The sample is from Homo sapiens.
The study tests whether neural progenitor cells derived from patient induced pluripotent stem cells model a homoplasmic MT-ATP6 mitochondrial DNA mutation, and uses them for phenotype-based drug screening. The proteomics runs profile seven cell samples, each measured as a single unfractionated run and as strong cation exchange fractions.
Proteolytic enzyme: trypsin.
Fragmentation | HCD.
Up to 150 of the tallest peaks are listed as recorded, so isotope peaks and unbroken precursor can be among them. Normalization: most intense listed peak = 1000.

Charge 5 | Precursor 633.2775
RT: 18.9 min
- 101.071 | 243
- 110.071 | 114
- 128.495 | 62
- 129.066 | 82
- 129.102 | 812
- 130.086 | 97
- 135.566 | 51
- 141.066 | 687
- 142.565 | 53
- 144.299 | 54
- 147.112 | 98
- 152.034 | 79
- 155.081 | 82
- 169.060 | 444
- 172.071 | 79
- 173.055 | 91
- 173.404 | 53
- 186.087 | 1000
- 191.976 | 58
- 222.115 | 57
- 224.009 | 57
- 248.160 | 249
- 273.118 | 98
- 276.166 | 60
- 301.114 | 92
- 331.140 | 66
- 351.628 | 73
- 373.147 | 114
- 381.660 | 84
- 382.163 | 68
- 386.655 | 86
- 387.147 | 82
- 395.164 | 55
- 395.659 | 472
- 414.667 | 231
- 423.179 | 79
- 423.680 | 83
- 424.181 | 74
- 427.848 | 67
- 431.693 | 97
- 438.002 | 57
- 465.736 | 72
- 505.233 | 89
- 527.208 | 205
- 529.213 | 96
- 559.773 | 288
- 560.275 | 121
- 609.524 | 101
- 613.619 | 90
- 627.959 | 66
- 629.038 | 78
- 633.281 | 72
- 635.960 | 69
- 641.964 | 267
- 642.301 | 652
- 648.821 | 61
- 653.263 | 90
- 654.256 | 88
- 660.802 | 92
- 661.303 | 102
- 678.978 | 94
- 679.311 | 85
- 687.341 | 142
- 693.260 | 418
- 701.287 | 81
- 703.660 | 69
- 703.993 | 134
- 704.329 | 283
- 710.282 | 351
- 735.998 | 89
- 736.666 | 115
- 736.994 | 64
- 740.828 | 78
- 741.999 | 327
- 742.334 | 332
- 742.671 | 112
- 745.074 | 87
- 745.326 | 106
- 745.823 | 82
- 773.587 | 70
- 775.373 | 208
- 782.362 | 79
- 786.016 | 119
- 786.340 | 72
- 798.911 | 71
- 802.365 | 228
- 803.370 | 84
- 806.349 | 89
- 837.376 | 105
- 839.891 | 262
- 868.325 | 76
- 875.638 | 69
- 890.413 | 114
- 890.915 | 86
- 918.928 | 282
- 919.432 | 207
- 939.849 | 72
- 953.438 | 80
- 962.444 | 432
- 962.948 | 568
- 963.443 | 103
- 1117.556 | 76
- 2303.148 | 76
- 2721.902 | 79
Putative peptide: ANSEHNGPMDGQSGTETKSDSTKDSSQHTK selected as M+1
Match confidence: more likely than not
Other possibilities: ANSEHNGPMDGQ(deam)SGTETKSDSTKDSSQHTK (less likely)
From protein: Heat shock 70 kDa protein 4L (HSPA4L, O95757); Species: Homo sapiens
Assigned peaks, taking the likeliest candidate: 101.071 [Imm-Q]; 110.071 [Imm-H]; 129.102 [y1-H2O]; 130.086 [y1-NH3]; 147.112 [y1]; 155.081 [int(GP)]; 169.060 [b2-NH3]; 172.071 [int(NG)]; 173.055 [int(DG)]; 186.087 [b2]; 248.160 [y2]; 273.118 [b3]; 301.114 [int(DGQ)]; 395.164 [b8-H2O²⁺]; 395.659 [b8-NH3²⁺]; 465.736 [y8²⁺]; 527.208 [b10²⁺]; 559.773 [y10²⁺]; 560.275 [y10²⁺ isotope]; 641.964 [y18³⁺]; 642.301 [y18³⁺ isotope]; 653.263 [b6]; 654.256 [b13-H2O²⁺]; 660.802 [y12²⁺]; 661.303 [y12²⁺ isotope]; 687.341 [y6]; 693.260 [b7-NH3]; 703.660 [y20³⁺]; 703.993 [y20³⁺ isotope]; 704.329 [y20³⁺ 2nd isotope]; 710.282 [b7]; 741.999 [y21³⁺]; 742.334 [y21³⁺ isotope]; 742.671 [y21³⁺ 2nd isotope]; 775.373 [y14²⁺]; 802.365 [y7]; 803.370 [y7 isotope]; 839.891 [y15²⁺]; 890.413 [y16²⁺]; 890.915 [y16²⁺ isotope]; 918.928 [y17²⁺]; 919.432 [y17²⁺ isotope]; 953.438 [y18-H2O²⁺]; 962.444 [y18²⁺]; 962.948 [y18²⁺ isotope]; 963.443 [y18²⁺ 2nd isotope]